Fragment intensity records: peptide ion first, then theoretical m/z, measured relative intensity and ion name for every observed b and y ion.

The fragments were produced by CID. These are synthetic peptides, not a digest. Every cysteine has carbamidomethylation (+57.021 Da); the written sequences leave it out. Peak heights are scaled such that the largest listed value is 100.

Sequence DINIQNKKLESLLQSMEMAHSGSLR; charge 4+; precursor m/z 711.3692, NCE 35
219.454 | 1 "y6³⁺"
229.118 | 7 "b2"
243.133 | 4 "y7³⁺"
288.203 | 3 "y2"
328.677 | 13 "y6²⁺"
329.827 | 5 "y9³⁺"
343.161 | 22 "b3"
356.545 | 4 "b9³⁺"
364.196 | 4 "y7²⁺"
373.508 | 1 "y10³⁺"
375.235 | 3 "y3"
399.559 | 2 "b10³⁺"
428.570 | 7 "b11³⁺"
429.716 | 10 "y8²⁺"
432.257 | 19 "y4"
445.204 | 2 "y12³⁺"
456.245 | 12 "b4"
466.265 | 2 "b12³⁺"
477.772 | 3 "b8²⁺"
482.899 | 3 "y13³⁺"
494.237 | 6 "y9²⁺"
503.959 | 1 "b13³⁺"
519.289 | 48 "y5"
520.594 | 17 "y14³⁺"
534.314 | 14 "b9²⁺"
546.646 | 3 "b14³⁺"
549.604 | 3 "y15³⁺"
559.758 | 10 "y10²⁺"
575.656 | 5 "b15³⁺"
584.304 | 7 "b5"
592.619 | 4 "y16³⁺"
598.835 | 12 "b10²⁺"
603.274 | 35 "y11²⁺"
619.336 | 6 "b16³⁺"
630.313 | 9 "y17³⁺"
642.351 | 10 "b11²⁺"
656.347 | 53 "y6"
662.351 | 8 "b17³⁺"
667.303 | 27 "y12²⁺"
698.347 | 20 "b6"
715.710 | 5 "y19³⁺"
723.845 | 26 "y13²⁺"
727.385 | 26 "y7"
729.710 | 6 "b19³⁺"
753.724 | 13 "y20³⁺"
755.435 | 19 "b13²⁺"
775.396 | 14 "b20³⁺"
780.387 | 20 "y14²⁺"
796.411 | 29 "y21³⁺"
804.407 | 17 "b21³⁺"
819.465 | 9 "b14²⁺"
823.903 | 55 "y15²⁺"
826.442 | 5 "b7"
834.105 | 20 "y22³⁺"
852.425 | 9 "b23³⁺"
858.425 | 24 "y8"
862.981 | 15 "b15²⁺"
872.120 | 100 "y23³⁺"
888.424 | 31 "y16²⁺"
890.119 | 5 "b24³⁺"
909.814 | 6 "y24³⁺"
928.501 | 13 "b16²⁺"
944.966 | 18 "y17²⁺"
954.537 | 10 "b8"
987.468 | 18 "y9"
993.022 | 29 "b17²⁺"
1009.014 | 4 "y18²⁺"
1058.542 | 8 "b18²⁺"
1067.621 | 3 "b9"
1073.061 | 2 "y19²⁺"
1094.061 | 8 "b19²⁺"
1118.508 | 6 "y10"
1130.083 | 3 "y20²⁺"
1196.663 | 2 "b10"
1205.540 | 11 "y11"
1206.107 | 8 "b21²⁺"
1333.599 | 3 "y12"
1334.675 | 2 "b24²⁺"

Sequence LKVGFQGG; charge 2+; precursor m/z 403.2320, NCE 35
133.061 | 4 "y2"
242.186 | 52 "b2"
261.119 | 4 "y3"
337.205 | 3 "b6²⁺"
341.255 | 6 "b3"
365.716 | 5 "b7²⁺"
398.276 | 4 "b4"
465.209 | 7 "y5"
545.345 | 5 "b5"
564.278 | 100 "y6"
673.403 | 13 "b6"
692.373 | 7 "y7"

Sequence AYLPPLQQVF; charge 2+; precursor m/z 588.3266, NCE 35
235.108 | 16 "b2"
265.155 | 4 "y2"
348.192 | 34 "b3"
393.213 | 5 "y3"
445.245 | 5 "b4"
521.272 | 15 "y4"
542.297 | 2 "b5"
634.356 | 1 "y5"
655.381 | 21 "b6"
731.409 | 8 "y6"
783.440 | 7 "b7"
828.461 | 100 "y7"
911.499 | 8 "b8"
1010.567 | 20 "b9"

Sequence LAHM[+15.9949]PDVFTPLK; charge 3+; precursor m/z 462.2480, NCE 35
147.113 | 4 "y1"
185.128 | 2 "b2"
229.652 | 3 "y4²⁺"
260.197 | 3 "y2"
283.641 | 2 "b5²⁺"
303.186 | 16 "y5²⁺"
322.187 | 3 "b3"
341.155 | 100 "b6²⁺"
352.721 | 8 "y6²⁺"
357.250 | 28 "y3"
390.689 | 39 "b7²⁺"
458.297 | 4 "y4"
469.223 | 5 "b4"
514.747 | 8 "b9²⁺"
532.278 | 2 "y9²⁺"
563.273 | 3 "b10²⁺"
600.808 | 13 "y10²⁺"
605.366 | 96 "y5"
619.816 | 4 "b11²⁺"
636.326 | 33 "y11²⁺"
681.302 | 18 "b6"
704.434 | 43 "y6"
780.371 | 15 "b7"
819.461 | 2 "y7"
916.514 | 2 "y8"
927.439 | 2 "b8"
1028.487 | 1 "b9"

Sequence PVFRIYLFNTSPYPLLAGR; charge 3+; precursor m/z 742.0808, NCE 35
303.178 | 2 "y3"
313.703 | 5 "y6²⁺"
388.726 | 1 "b6²⁺"
395.235 | 2 "y7²⁺"
416.262 | 3 "y4"
443.761 | 15 "y8²⁺"
445.268 | 3 "b7²⁺"
487.277 | 7 "y9²⁺"
500.298 | 3 "b4"
518.803 | 5 "b8²⁺"
529.346 | 4 "y5"
537.801 | 2 "y10²⁺"
575.824 | 11 "b9²⁺"
594.822 | 3 "y11²⁺"
613.382 | 14 "b5"
626.398 | 53 "y6"
668.356 | 7 "y12²⁺"
669.864 | 43 "b11²⁺"
718.390 | 5 "b12²⁺"
724.898 | 21 "y13²⁺"
776.445 | 5 "b6"
789.462 | 7 "y7"
799.922 | 4 "b13²⁺"
806.430 | 2 "y14²⁺"
848.448 | 3 "b14²⁺"
862.972 | 3 "y15²⁺"
886.515 | 100 "y8"
889.529 | 9 "b7"
941.023 | 2 "y16²⁺"
961.532 | 7 "b16²⁺"
973.547 | 17 "y9"
1014.557 | 7 "y17²⁺"
1025.562 | 2 "b18²⁺"
1036.598 | 7 "b8"
1064.091 | 2 "y18²⁺"
1074.594 | 5 "y10"
1150.641 | 5 "b9"
1188.637 | 4 "y11"
1251.688 | 3 "b10"
1335.706 | 2 "y12"
1338.720 | 9 "b11"